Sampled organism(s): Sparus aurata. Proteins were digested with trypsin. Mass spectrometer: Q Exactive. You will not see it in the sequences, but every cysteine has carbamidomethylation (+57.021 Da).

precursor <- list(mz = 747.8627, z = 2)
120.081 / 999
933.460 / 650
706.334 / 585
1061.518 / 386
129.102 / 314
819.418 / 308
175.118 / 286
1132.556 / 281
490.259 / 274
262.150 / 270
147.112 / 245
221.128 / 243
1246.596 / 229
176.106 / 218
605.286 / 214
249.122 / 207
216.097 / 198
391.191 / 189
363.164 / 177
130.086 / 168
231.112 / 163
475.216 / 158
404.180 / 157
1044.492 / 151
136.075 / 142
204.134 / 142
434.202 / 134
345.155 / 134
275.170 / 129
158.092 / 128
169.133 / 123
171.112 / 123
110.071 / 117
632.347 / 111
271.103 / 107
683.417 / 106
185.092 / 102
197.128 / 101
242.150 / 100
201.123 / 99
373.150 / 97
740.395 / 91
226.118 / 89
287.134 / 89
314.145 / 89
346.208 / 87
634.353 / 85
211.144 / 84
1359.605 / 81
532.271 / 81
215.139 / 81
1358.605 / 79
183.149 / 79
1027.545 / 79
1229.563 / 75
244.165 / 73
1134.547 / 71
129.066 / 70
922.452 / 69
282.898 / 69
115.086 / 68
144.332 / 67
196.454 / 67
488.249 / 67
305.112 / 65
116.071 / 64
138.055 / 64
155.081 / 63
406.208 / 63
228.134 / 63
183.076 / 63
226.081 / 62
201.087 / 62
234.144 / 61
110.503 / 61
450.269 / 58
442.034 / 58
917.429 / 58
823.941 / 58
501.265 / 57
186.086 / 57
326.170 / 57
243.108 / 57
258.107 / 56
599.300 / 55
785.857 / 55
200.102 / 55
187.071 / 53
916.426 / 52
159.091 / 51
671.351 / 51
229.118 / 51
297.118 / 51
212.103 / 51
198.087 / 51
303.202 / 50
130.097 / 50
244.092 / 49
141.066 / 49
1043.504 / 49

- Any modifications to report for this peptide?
  No, none to report.

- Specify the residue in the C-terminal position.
  R, arginine.

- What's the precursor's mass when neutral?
  M = (m/z − 1.00728) × 2 = 1493.711 Da.

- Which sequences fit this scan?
  FTNAQNLTDVESR 0.99

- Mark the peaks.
  120.081: Imm-F; 933.460: y8; 706.334: y6; 1061.518: y9; 819.418: y7; 175.118: y1; 1132.556: y10; 490.259: y4; 262.150: y2; 221.128: a2; 1246.596: y11; 605.286: y5; 249.122: b2; 216.097: internal TN; 391.191: y3; 363.164: b3; 231.112: b2-18; 1044.492: y9-17; 434.202: b4; 345.155: b3-18; 158.092: y1-17; 197.128: internal LT-18; 201.123: internal VE-28; 287.134: internal TNA; 314.145: internal NAQ; 215.139: internal LT; 1229.563: y11-17; 406.208: a4; 228.134: internal NL; 917.429: y8-17+i; 186.086: internal NA; 243.108: internal QN; 200.102: internal AQ; 916.426: y8-17; 229.118: internal VE; 198.087: internal TN-18; 1043.504: y9-18

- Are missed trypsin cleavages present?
  Missed cleavages: none.